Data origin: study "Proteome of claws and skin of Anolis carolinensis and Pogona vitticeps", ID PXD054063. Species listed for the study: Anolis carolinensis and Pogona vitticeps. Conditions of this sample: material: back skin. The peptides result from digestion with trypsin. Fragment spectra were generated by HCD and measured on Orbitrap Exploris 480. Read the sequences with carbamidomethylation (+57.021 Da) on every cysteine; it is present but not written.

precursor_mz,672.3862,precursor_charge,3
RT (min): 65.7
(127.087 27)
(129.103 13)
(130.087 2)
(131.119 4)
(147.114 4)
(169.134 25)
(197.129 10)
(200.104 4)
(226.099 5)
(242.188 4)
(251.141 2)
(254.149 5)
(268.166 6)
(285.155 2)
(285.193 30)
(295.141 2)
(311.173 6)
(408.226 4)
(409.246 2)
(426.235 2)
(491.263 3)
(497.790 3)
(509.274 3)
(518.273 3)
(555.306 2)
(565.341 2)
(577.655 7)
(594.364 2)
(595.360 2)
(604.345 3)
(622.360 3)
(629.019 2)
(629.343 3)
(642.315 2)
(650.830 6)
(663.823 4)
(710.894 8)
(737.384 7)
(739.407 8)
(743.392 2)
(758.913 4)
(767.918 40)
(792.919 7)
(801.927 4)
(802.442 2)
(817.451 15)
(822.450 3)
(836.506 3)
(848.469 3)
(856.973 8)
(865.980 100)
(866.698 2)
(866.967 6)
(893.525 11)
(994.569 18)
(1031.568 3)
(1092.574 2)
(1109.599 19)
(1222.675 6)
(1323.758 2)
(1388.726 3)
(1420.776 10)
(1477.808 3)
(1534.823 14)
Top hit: IK[Carbamyl]PVGGPTLDTGSALRYVK (probable)
Mods: carbamylation on K2
Precursor mass error: +7.8 ppm
Protein match: Collagen alpha-3(VI) chain isoform X2 (COL6A3, A0A6J0UD58)
Neutral mass: 2014.137 Da
Order taken from the database: I1-K2, P7-T8, S13-L15, Y17-V18
Annotated peaks: 865.980: y(17)^2 | 767.918: y(15)^2 | 285.193: b(2) | 169.134: internal PV-CO | 1109.599: y(10) | 994.569: y(9) | 817.451: y(16)^2 | 1534.823: y(15) | 129.103: y(1)-H2O | 893.525: y(8) | 1420.776: y(13) | 197.129: internal PV | 710.894: y(13)^2 | 739.407: y(14)^2 | 856.973: y(17)-H2O^2 | 577.655: y(17)^3 | 311.173: internal PVGG | 268.166: b(2)-NH3 | 1222.675: y(11) | 254.149: internal PVG | 758.913: y(15)-H2O^2 | 147.114: y(1) | 408.226: internal PVGGP | 1477.808: y(14) | 836.506: y(7) | 497.790: y(9)^2 | 509.274: internal PVGGPT | 565.341: y(4) | 130.087: y(1)-NH3 | 409.246: y(3) | 555.306: y(10)^2 | 1092.574: y(10)-NH3 | 595.360: b(6)